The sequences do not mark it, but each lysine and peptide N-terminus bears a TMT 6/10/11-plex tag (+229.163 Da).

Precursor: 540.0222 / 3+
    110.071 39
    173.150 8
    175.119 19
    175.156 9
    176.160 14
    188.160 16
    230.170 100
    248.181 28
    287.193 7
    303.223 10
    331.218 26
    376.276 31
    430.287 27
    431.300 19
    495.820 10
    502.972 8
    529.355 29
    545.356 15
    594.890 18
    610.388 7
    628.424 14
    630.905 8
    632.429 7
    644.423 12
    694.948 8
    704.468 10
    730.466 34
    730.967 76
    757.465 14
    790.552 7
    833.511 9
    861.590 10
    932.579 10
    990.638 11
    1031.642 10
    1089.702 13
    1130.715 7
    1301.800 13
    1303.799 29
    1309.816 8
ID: TVVVEAGKK (confident, 99%)
Mods: only the fixed ones
Precursor mass error: +0.9 ppm
Matched intensity: 49%
Cleavages seen: 7 of 8
Measured neutral mass: 1617.045 Da
Order taken from the database: G7-K8
Assigned peaks:
- intact tag, 230.17
- a1, 303.22
- b1, 331.22
- y1, 376.28
- b2, 430.29
- y4++, 431.30
- y5++, 495.82
- b3, 529.36
- y6++, 545.36
- y7++, 594.89
- b4, 628.42
- y8++, 644.42
- b5, 757.47
- y3, 790.55
- y4, 861.59
- y5, 990.64
- y6, 1089.70

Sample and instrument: Sample from Homo sapiens. enzyme=trypsin. Acquisition details: instrument LTQ Orbitrap, fragmentation HCD.